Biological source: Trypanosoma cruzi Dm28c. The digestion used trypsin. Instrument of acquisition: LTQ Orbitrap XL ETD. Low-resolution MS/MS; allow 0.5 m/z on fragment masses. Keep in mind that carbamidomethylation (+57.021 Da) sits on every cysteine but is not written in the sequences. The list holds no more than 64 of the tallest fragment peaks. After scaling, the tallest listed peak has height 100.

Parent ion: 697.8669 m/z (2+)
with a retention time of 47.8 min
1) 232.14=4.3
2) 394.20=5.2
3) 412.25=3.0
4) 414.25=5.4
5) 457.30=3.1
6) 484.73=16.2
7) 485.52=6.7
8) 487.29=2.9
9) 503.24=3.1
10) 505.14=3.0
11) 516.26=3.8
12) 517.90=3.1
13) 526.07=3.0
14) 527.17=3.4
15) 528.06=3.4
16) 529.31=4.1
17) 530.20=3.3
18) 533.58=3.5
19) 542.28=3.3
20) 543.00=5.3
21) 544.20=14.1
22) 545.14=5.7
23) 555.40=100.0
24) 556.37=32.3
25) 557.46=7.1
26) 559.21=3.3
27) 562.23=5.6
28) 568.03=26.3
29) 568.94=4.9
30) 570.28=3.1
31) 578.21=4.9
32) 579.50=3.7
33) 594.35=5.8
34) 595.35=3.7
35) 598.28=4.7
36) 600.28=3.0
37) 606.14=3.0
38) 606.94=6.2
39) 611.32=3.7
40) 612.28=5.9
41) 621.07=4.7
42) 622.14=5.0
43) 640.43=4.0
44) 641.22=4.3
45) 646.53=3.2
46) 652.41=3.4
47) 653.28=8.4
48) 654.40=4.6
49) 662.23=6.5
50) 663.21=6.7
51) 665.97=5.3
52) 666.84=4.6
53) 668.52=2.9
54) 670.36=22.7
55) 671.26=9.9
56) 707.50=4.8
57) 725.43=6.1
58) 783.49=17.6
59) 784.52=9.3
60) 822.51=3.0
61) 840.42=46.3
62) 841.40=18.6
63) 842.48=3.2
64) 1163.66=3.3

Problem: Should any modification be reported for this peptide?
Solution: Yes, this peptide carries cyclisation to pyroglutamate on the N-terminus.

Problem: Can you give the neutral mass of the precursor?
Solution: Evaluating 2 × (m/z − 1.00728) gives 1393.719 Da.

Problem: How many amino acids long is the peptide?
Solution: Number of residues: 13.

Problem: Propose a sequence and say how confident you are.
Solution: [-17.0265]-QAEDGKLDPLIGR
How sure: confident

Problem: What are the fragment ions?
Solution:
* 232.14 = y2+
* 484.73 = y9++
* 555.40 = y5+
* 556.37 = y5+ iso1
* 594.35 = b6-H2O+
* 612.28 = b6+
* 652.41 = y6-H2O+
* 670.36 = y6+
* 671.26 = y6+ iso1
* 725.43 = b7+
* 783.49 = y7+
* 784.52 = y7+ iso1
* 840.42 = b8+
* 841.40 = b8+ iso1
* 1163.66 = b11+

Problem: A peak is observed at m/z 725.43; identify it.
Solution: m/z 725.43 = b7+; the first 7 residues (QAEDGKL), charge 1+.

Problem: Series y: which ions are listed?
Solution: y2, y5, y6, y7 and y9.